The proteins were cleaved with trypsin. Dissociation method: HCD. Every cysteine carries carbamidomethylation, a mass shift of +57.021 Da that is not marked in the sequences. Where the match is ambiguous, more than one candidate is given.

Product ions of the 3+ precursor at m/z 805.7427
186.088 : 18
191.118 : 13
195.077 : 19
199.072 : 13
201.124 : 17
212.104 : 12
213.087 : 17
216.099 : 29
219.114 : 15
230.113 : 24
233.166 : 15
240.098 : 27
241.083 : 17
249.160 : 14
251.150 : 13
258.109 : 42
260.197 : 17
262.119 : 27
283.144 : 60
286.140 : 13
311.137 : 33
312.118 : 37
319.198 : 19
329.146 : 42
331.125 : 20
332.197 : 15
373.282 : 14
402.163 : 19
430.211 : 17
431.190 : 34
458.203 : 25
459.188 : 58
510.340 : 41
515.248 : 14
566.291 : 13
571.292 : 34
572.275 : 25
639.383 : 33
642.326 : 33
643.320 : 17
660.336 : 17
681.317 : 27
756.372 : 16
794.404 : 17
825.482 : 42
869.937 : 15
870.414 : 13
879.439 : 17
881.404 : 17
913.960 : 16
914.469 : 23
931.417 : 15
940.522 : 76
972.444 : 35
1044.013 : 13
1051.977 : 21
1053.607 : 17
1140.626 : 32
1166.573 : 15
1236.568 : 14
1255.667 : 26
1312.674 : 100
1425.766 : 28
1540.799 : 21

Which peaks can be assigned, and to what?
mz,ion
186.088,internal-AN
191.118,internal-AF-CO
201.124,internal-SL
216.099,internal-NT
219.114,internal-AF
230.113,a2
240.098,b2-H2O
241.083,b2-NH3
251.150,internal-HL
258.109,b2
260.197,y2
286.140,internal-DLG
311.137,b3-H2O
312.118,b3-NH3
329.146,b3
331.125,internal-NTD
332.197,internal-AFL
373.282,y3
402.163,internal-ANTD
458.203,b4-H2O
459.188,b4-NH3
510.340,y4
571.292,b5-H2O
572.275,b5-NH3
639.383,y5
642.326,b6-H2O
660.336,b6
756.372,b7-H2O
825.482,y7
869.937,y16-NH3++
913.960,y17++
914.469,y17++ M+1
940.522,y8
972.444,b9-H2O
1053.607,y9
1140.626,y10
1255.667,y11
1312.674,y12
1425.766,y13
1540.799,y14

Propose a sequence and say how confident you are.
QEAFLANTDLGDSLDSVEHLIK, firm

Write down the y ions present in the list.
y2, y3, y4, y5, y7, y8, y9, y10, y11, y12, y13, y14 and y17.